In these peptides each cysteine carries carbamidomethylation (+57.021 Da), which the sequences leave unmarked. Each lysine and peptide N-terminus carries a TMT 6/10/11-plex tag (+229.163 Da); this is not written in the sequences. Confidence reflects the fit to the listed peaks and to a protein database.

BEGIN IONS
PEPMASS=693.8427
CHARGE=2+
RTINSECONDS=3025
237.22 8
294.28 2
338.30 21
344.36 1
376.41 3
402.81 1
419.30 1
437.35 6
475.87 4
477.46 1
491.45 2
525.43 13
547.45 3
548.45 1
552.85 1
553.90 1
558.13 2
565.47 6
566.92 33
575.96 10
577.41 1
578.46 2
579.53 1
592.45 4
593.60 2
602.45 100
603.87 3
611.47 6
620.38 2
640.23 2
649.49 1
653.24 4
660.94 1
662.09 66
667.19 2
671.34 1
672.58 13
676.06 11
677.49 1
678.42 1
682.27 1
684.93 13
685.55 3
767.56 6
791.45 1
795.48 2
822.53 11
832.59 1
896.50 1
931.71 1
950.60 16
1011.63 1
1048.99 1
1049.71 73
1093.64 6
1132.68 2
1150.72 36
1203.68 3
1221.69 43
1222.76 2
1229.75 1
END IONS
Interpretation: NFTTEQVTAM[Oxidation]
Assignment confidence: confident, 99%
Modifications: oxidation on M10
Molecular formula: C56[13C]4H96N13[15N]O21S
Monoisotopic mass: 1385.6700 Da
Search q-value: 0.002
Organism: Homo sapiens
Peptide ends: one end was not made by the enzyme
Assignments:
1049.71,b7
1221.69,b9
1150.72,b8
338.30,y3
950.60,b6
684.93,p-H2O 2+
822.53,b5
237.22,y2
437.35,y4
565.47,y5
592.45,b3
547.45,y5-H2O
1203.68,b9-H2O
491.45,b2
795.48,y7
1222.76,b9 isotope

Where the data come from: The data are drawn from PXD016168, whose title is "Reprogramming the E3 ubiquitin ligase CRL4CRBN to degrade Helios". Species of origin: Homo sapiens. Sample conditions: run type: fraction series; strain: Jurkat; material: cells; health: T-cell acute lymphoblastic leukemia cell line; time: 4 hours; tmt channels: vehicle (DMSO) x3, ALV1 1 µM, ALV2 1 µM; fraction: 9. Digestion of the proteins employed trypsin. For these measurements the instrument was Orbitrap Fusion Lumos and fragmentation was done by CID. Fragment masses are of low resolution, good to about 0.5 m/z.